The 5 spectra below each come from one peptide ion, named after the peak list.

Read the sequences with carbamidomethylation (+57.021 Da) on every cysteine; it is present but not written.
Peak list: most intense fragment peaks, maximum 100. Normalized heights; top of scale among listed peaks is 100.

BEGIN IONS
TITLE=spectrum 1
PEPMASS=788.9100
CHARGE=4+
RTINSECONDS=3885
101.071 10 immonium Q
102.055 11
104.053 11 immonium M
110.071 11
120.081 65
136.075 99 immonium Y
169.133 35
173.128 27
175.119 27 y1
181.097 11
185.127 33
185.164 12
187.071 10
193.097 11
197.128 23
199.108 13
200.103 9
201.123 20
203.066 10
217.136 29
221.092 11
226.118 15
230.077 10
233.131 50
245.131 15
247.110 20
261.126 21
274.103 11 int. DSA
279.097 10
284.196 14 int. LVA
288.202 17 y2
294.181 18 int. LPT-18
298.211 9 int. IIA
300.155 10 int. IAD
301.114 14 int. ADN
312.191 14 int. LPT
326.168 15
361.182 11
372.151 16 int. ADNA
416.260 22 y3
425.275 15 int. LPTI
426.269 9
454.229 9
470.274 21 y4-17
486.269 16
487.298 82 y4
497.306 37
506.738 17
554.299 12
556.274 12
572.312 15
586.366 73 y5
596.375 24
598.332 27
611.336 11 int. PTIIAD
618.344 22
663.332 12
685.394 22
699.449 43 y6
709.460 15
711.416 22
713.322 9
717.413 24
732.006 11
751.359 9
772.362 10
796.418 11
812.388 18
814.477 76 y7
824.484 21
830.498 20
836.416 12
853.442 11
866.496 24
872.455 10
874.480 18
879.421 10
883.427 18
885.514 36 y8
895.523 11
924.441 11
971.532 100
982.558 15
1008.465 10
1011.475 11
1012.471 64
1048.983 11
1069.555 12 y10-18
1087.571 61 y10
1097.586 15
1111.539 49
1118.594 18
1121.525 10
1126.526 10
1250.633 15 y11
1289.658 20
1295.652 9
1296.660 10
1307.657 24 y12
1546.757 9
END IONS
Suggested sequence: SYAKALRM(ox)LPTIIADNAGYDSADLVAQLR
Estimated probability: 0.90
Could also be: none found

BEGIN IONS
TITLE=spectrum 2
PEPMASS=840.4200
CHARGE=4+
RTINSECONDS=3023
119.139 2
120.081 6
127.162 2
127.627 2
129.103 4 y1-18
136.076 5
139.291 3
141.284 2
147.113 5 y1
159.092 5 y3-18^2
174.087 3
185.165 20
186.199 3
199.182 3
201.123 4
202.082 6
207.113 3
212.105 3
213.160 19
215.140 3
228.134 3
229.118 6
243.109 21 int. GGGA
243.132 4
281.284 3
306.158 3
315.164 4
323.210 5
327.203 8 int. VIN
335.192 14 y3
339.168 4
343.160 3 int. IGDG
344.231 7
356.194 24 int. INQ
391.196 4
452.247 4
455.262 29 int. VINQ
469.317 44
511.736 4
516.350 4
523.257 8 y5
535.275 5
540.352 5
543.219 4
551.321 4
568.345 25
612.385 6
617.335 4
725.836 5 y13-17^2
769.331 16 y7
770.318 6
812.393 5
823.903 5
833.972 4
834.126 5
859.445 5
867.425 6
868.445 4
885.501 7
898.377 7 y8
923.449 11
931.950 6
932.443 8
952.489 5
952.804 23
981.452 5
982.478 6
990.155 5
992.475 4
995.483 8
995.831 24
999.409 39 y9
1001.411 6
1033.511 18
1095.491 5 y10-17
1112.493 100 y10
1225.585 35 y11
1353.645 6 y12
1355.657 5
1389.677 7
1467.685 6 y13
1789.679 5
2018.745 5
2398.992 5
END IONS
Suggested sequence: (ac)-IAKARGGNIGDGGGAADRVINQILTEMDGMSTK
Estimated probability: 0.90
Could also be: none found

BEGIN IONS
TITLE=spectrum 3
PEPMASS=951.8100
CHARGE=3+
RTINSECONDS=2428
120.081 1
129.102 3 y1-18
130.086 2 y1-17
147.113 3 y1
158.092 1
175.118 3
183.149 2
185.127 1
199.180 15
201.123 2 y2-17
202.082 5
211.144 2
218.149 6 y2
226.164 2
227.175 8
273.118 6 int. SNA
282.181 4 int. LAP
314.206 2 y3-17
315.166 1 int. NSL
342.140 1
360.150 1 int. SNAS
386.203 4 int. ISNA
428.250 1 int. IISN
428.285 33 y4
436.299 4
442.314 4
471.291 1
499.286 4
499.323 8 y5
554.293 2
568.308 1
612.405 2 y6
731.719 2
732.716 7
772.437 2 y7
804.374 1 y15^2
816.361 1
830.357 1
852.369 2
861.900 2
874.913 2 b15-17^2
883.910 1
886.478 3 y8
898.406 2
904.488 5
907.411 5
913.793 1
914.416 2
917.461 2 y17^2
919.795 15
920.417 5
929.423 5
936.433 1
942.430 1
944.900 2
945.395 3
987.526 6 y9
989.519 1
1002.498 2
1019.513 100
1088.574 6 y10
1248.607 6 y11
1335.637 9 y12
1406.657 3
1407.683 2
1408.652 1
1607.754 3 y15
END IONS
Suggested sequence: (ac)-EKYDNSLKIISNASCTTNCLAPLAK
Estimated probability: 0.98
Could also be: none found

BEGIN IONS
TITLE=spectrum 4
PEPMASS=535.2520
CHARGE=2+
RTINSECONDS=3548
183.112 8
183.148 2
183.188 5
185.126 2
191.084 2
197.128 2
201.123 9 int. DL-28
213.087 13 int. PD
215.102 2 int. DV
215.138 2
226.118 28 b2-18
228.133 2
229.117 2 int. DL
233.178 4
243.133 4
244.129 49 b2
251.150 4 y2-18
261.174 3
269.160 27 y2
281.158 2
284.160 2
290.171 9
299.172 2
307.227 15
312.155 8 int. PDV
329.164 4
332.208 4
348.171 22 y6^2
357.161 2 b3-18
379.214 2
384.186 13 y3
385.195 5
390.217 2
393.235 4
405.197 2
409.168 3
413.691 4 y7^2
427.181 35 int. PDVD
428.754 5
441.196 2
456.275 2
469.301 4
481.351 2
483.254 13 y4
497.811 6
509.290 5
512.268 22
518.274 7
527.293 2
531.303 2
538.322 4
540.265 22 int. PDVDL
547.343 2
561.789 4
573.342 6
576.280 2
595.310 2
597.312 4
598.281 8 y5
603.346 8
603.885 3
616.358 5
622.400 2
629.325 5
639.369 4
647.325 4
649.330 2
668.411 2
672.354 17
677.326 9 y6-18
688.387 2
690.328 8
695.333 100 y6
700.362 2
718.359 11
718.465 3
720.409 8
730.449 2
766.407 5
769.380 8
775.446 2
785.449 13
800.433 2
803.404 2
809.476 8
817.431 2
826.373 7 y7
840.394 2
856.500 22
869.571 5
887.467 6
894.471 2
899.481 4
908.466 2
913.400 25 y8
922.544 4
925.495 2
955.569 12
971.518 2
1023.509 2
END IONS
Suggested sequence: (carb)-ISMPDVDLH
Estimated probability: 0.99
Could also be: none found

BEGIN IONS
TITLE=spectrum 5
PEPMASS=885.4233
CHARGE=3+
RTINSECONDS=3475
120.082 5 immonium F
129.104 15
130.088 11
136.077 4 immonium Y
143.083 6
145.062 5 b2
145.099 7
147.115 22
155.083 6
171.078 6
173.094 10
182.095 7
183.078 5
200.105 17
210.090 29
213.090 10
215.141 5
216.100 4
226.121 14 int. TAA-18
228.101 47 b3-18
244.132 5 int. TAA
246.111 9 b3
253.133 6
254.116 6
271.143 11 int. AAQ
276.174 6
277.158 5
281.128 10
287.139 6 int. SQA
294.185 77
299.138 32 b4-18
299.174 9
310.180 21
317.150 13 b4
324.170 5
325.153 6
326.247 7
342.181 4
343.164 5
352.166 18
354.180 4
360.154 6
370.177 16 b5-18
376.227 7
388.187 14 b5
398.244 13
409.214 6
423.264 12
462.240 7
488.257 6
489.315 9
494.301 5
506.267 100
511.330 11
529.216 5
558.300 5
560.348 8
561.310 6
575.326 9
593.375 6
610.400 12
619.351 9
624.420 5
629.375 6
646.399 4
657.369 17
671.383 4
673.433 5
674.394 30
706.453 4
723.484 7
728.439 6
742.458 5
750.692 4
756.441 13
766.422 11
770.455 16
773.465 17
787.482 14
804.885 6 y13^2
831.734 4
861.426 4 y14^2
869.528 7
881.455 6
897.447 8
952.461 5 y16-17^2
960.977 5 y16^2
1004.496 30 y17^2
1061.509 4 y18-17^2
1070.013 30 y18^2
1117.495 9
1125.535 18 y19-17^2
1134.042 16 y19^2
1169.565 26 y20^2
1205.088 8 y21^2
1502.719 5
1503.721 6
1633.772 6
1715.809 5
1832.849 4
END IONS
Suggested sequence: GSTAAQMSQALCLYKDGDIHRGFQ
Estimated probability: 0.90
Could also be: none found

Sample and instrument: Derived from Homo sapiens. Fragmented by HCD.